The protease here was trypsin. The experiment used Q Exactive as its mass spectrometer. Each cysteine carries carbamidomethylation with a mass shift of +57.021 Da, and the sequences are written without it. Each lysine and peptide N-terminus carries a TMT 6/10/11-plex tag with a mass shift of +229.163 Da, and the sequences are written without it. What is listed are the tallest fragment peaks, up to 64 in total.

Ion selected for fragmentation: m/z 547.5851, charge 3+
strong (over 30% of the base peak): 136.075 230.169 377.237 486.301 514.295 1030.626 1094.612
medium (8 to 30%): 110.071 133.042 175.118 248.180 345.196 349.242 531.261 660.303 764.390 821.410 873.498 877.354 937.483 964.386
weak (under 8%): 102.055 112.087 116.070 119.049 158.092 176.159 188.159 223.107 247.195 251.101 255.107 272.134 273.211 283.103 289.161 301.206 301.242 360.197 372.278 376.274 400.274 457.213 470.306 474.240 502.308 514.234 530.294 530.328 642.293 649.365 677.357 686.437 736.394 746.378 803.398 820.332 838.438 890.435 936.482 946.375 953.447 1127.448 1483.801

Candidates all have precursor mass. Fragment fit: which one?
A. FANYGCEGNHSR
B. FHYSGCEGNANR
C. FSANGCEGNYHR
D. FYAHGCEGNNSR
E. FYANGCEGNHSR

Option B.

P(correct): 0.99
What each peak is: {"y1": 175.118, "y2": 289.161, "y3": 360.197, "y4": 474.240, "y5": 531.261, "y6": 660.303, "y7": 820.332, "y8": 877.354, "y9": 964.386, "y10": 1127.448, "b1": 377.237, "b2": 514.295, "b3": 677.357, "b4": 764.390, "b5": 821.410, "y1-NH3": 158.092, "y2-NH3": 272.134, "y4-NH3": 457.213, "y5-NH3": 514.234, "y6-H2O": 642.293, "y9-H2O": 946.375, "b4-H2O": 746.378, "b5-H2O": 803.398, "a1": 349.242, "a2": 486.301, "a3": 649.365, "a4": 736.394, "int YS-CO": 223.107, "int YS": 251.101, "immonium E": 102.055, "immonium H": 110.071, "immonium R-NH3": 112.087, "immonium C(cam)": 133.042, "immonium Y": 136.075, "intact tag": 230.169}